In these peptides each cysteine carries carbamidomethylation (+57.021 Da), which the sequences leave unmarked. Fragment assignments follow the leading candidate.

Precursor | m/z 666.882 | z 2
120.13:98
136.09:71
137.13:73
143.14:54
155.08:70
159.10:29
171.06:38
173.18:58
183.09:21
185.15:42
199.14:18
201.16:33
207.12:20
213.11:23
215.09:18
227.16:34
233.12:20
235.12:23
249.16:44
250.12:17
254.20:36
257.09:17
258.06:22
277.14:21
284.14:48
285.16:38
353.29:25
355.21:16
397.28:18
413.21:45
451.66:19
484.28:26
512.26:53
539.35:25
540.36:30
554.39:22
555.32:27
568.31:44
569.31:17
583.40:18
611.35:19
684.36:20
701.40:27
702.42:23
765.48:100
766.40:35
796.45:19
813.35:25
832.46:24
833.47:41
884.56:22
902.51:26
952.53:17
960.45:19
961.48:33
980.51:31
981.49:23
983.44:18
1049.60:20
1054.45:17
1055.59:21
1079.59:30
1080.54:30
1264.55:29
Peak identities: 765.48 y6, 120.13 imm F, 137.13 y1-H2O, 155.08 y1, 143.14 a2, 284.14 b3, 413.21 b4-H2O, 568.31 b5, 171.06 b2, 254.20 y2, 766.40 y6 isotope, 980.51 b8, 540.36 b9++ or a5, 1079.59 b9, 159.10 imm W, 902.51 y7, 539.35 y4, 353.29 y3, 981.49 b8 isotope, 1049.60 y8, 451.66 y7++, 569.31 b5 isotope, 952.53 a8
Top candidate: GLLFHPEWVVK[Label:13C(6)15N(2)]
Probability: 99%
Could also be: none in contention
Elemental formula: C60[13C]6H97N13[15N]2O14 | Theoretical neutral mass: 1331.7481 Da | Explained intensity: 46% | Protein: Transportin-2 (TNPO2, O14787) | Species: Homo sapiens | Precursor neutral mass: 1331.749 Da

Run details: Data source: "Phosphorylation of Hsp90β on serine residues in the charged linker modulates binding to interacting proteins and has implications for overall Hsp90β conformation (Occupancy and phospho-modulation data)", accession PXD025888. Origin (species): Homo sapiens. Run on Orbitrap Fusion. Fragment m/z values are accurate only to about 0.5.